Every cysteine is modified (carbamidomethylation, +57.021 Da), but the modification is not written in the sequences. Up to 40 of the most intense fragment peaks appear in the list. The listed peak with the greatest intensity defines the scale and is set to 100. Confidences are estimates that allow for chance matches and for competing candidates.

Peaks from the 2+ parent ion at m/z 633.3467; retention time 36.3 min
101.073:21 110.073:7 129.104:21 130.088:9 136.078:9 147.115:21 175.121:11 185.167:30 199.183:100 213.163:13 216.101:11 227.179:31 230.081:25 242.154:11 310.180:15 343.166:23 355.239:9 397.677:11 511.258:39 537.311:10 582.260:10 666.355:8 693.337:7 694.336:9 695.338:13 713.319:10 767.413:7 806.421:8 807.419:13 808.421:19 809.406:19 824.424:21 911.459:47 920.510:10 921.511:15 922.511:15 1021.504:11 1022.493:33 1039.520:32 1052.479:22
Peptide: IIQSGTENLYK, high, 90%
PTMs: none
Elemental formula: C56H92N14O19
Error: +9.9 ppm
Matched intensity: 62%
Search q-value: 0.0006
Neutral mass: 1264.679 Da
Residues the ladder does not order: G5-T6, N8-L9
Matched peaks:
- 101.073: Q immonium
- 129.104: y1-H2O
- 130.088: y1-NH3
- 136.078: Y immonium
- 147.115: y1
- 199.183: a2
- 216.101: internal-QS
- 227.179: b2
- 242.154: internal-IQ
- 310.180: y2
- 355.239: b3
- 511.258: y9-H2O^2+
- 537.311: y4
- 666.355: y5
- 806.421: y7-H2O
- 824.424: y7
- 911.459: y8
- 1021.504: y9-H2O
- 1022.493: y9-NH3
- 1039.520: y9

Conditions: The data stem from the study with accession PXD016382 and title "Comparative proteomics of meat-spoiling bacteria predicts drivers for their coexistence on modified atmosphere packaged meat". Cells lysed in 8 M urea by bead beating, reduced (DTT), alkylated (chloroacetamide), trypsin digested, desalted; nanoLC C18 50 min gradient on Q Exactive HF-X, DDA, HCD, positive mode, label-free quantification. Sample conditions: material: bacterial cells; medium: meat simulation medium; time: exponential growth phase. Peptides were produced with trypsin as the protease. Acquired on Q Exactive HF-X with HCD.